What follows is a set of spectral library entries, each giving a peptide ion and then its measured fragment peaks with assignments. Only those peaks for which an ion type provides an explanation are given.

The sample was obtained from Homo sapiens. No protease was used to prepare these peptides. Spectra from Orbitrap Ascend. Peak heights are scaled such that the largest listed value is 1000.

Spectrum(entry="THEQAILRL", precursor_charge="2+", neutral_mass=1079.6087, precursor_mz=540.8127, ions=[
    (110.071, 20, "Imm-H"),
    (211.119, 25, "a2"),
    (221.104, 14, "b2-18"),
    (239.114, 264, "b2"),
    (267.109, 11, "internal HE"),
    (288.203, 18, "y2"),
    (350.147, 12, "b3-18"),
    (368.157, 75, "b3"),
    (401.288, 23, "y3"),
    (496.215, 20, "b4"),
    (514.370, 31, "y4"),
    (532.304, 13, "parent-17^2"),
    (567.253, 19, "b5"),
    (585.409, 70, "y5"),
    (680.337, 19, "b6"),
    (696.439, 11, "y6-17"),
    (713.467, 193, "y6"),
    (824.501, 25, "y7-18"),
    (842.510, 608, "y7"),
    (949.522, 81, "b8"),
    (979.570, 270, "y8"),
    (1080.617, 1000, "parent")
])
Est. probability: 99%

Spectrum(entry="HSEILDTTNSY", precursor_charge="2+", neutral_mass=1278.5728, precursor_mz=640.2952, ions=[
    (110.071, 324, "Imm-H"),
    (136.076, 577, "Imm-Y"),
    (174.087, 84, "internal NS-28"),
    (182.081, 529, "y1"),
    (184.073, 180, "internal NS-18"),
    (201.124, 141, "internal LD-28"),
    (202.083, 223, "internal NS"),
    (216.098, 118, "internal TN"),
    (225.098, 292, "b2"),
    (229.119, 137, "internal LD"),
    (251.103, 221, "y2-18"),
    (269.113, 578, "y2"),
    (312.155, 1000, "internal SEI-18"),
    (330.167, 535, "internal SEI"),
    (336.131, 89, "b3-18"),
    (342.203, 190, "internal ILD"),
    (354.141, 228, "b3"),
    (365.146, 216, "y3-18"),
    (366.130, 253, "y3-17"),
    (383.157, 84, "y3"),
    (439.231, 101, "a4"),
    (449.217, 88, "b8^2"),
    (467.224, 428, "b4"),
    (540.753, 244, "b10-18^2"),
    (549.759, 215, "b10^2"),
    (552.318, 91, "a5"),
    (562.296, 92, "b5-18"),
    (580.311, 548, "b5"),
    (631.785, 241, "parent-17^2"),
    (677.327, 179, "b6-18"),
    (695.335, 786, "b6"),
    (778.373, 387, "b7-18"),
    (796.391, 230, "b7"),
    (879.422, 649, "b8-18"),
    (897.432, 405, "b8"),
    (993.460, 241, "b9-18"),
    (1011.479, 570, "b9"),
    (1080.498, 231, "b10-18")
])
Est. probability: 99%